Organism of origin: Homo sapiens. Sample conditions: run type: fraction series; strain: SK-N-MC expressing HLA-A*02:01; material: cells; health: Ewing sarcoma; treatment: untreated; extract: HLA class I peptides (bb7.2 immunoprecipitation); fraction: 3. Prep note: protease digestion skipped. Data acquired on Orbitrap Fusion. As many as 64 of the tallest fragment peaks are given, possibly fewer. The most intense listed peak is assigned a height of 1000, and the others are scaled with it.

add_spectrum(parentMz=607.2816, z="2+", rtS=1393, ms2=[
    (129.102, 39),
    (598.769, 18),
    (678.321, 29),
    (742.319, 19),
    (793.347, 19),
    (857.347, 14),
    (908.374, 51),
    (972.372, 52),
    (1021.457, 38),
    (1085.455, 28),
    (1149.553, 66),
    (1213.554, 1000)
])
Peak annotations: 598.77 is prec-NH3^2; 678.32 is y_5-CH4SO; 742.32 is y_5; 793.35 is y_6-CH4SO; 857.35 is y_6; 908.37 is y_7-CH4SO; 972.37 is y_7; 1021.46 is y_8-CH4SO; 1085.46 is y_8; 1213.55 is prec
Possible peptides:
1) KLDDYQERM(+15.99), 0.90
Mods: oxidation on M9; Elemental formula: C50H80N14O19S; Precursor error: +3.4 ppm; Share of listed intensity explained: 92%; Backbone bonds with an ion: 4 of 8; Observed mass: 1212.549 Da